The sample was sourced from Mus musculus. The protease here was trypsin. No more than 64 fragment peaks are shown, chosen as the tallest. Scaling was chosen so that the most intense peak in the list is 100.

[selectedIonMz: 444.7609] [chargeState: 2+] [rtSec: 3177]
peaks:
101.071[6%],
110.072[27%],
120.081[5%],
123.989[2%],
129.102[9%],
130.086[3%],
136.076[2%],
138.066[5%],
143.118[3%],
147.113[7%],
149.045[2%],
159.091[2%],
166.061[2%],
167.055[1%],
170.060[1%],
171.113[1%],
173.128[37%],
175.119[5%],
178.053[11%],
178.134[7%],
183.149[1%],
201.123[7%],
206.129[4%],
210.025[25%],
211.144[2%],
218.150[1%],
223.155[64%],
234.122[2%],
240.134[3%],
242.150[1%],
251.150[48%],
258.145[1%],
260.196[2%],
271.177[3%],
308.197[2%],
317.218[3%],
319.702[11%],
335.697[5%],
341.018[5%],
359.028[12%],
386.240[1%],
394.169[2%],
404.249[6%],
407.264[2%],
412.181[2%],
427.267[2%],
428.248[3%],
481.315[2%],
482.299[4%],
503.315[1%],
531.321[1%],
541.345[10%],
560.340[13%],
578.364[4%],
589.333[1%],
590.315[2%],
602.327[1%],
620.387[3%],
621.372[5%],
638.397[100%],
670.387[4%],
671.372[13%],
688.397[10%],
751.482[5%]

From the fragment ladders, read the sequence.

Charge 2+ and m/z 444.7609 put the neutral mass of the precursor at 887.507 Da.

Reading from the C-terminal end, the y series starts at water plus a proton (19.018):
y1 147.113: +128.095 = K
y2 260.196: +113.083 = L/I
y3 317.218: +57.022 = G
y4 404.249: +87.031 = S
y5 503.315: +99.066 = V
y6 560.340: +57.025 = G
y7 688.397: +128.057 = Q
Remainder from the last y ion to MH+: 200.12 = tentatively L/I + S, or T + V, order unknown

The steps fix {200.12}QGVSGLK, where a mass stands for residues that they leave open. Leu and Ile weigh the same, so both are written L.

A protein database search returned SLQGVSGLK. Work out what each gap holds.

The gap of 200.12 is SL, calculated 200.116.
The whole peptide comes to 887.508 Da, against 887.507 measured.

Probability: 0.99
Peak assignments: 101.071: imm(Q); 129.102: y1-H2O; 130.086: y1-NH3; 147.113: y1; 173.128: a2; 201.123: b2; 240.134: internal-SGL-H2O; 258.145: internal-SGL; 260.196: y2; 317.218: y3; 335.697: y7-H2O^2; 386.240: y4-H2O; 404.249: y4; 503.315: y5; 560.340: y6; 670.387: y7-H2O; 671.372: y7-NH3; 688.397: y7